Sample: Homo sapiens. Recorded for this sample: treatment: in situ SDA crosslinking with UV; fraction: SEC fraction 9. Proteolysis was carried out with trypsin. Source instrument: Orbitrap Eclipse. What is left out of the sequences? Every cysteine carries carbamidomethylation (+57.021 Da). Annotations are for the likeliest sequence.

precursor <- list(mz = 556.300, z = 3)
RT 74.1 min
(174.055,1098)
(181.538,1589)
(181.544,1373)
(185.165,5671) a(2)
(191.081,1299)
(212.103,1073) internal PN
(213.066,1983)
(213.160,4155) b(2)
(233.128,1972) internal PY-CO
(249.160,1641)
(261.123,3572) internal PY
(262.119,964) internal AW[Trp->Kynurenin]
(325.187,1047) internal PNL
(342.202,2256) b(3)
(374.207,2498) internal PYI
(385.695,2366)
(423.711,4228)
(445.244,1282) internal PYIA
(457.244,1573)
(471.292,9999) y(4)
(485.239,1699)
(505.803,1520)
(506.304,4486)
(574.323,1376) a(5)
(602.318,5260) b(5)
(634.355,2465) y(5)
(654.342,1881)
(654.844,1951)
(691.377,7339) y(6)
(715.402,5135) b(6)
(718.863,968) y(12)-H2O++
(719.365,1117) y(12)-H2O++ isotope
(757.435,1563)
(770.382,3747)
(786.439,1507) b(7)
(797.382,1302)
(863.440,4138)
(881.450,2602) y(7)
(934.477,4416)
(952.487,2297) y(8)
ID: IVEPYIAW[Trp->Kynurenin]GYPNLK (good, 90%)
Mods: oxidation to kynurenine on W8
Elemental formula: C81H119N17O21
Calculated mass: 1665.8766 Da
Share of listed intensity explained: 60%
Bonds covered: 8 of 13
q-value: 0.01
Observed mass: 1665.878 Da
Residues whose order the peaks leave open: I1-V2, P4-Y5, P11-K14